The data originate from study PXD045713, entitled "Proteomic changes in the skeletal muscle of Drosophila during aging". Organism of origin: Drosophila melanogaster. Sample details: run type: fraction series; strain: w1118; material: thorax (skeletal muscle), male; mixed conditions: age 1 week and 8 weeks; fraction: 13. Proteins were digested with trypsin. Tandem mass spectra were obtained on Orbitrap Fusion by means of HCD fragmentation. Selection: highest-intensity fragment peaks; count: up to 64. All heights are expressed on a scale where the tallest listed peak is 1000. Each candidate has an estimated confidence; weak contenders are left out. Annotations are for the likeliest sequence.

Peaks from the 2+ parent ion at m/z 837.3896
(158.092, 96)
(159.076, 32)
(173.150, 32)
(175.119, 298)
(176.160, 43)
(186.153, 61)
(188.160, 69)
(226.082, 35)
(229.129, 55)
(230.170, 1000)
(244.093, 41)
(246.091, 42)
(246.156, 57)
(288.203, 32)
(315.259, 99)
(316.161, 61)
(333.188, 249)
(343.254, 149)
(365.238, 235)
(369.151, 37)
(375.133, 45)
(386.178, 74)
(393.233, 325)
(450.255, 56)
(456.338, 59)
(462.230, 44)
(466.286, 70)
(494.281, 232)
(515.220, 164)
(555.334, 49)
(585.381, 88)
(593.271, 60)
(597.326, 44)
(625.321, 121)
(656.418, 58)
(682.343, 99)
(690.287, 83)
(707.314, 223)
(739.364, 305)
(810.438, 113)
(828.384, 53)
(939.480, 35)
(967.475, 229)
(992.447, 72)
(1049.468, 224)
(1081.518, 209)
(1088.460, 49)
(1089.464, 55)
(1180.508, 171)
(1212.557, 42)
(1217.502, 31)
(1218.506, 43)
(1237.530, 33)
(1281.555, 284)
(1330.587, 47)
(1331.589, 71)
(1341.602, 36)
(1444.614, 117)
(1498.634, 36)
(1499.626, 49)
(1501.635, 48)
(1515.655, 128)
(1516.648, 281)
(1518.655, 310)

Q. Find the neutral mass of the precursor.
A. Computed: 1672.765 Da. Method: (m/z − 1.00728) × 2.

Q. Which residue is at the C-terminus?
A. Arginine [R].

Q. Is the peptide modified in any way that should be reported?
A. Yes: a TMT 6/10/11-plex tag on the N-terminus.

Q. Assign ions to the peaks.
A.
* 175.119 = y1 +R
* 246.156 = y2 +A
* 333.188 = y3 +S
* 462.230 = y4 +E
* 593.271 = y5 +M
* 707.314 = y6 +N
* 992.447 = y9 +GVE
* 1049.468 = y10 +G
* 1180.508 = y11 +M
* 1281.555 = y12 +T
* 393.233 = b1 +[+229.1629]-Y
* 494.281 = b2 +T
* 625.321 = b3 +M
* 682.343 = b4 +G
* 739.364 = b5 +G
* 967.475 = b7 +VE
* 1081.518 = b8 +N
* 1212.557 = b9 +M
* 1341.602 = b10 +E
* 158.092 = y1-NH3
* 229.129 = y2-NH3
* 316.161 = y3-NH3
* 690.287 = y6-NH3
* 365.238 = a1
* 466.286 = a2
* 597.326 = a3
* 939.480 = a7
* 828.384 = p-H2O++
* 159.076 = SA internal
* 226.082 = EN-H2O internal
* 244.093 = EN internal
* 246.091 = NM internal
* 375.133 = ENM internal
* 230.170 = intact tag

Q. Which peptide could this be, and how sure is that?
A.
1) [+229.1629]-YTMGGVENMESAR [90%]

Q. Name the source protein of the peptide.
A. ER membrane protein complex subunit 2 (EMC2A, Q8SZM8), residues 198 to 210 (shared; other genes: 1).

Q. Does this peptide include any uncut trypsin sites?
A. Zero missed sites.

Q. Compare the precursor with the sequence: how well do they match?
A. theoretical_mz=837.3949; error=-6.3 ppm.

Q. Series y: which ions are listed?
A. y1, y2, y3, y4, y5, y6, y9, y10, y11 and y12.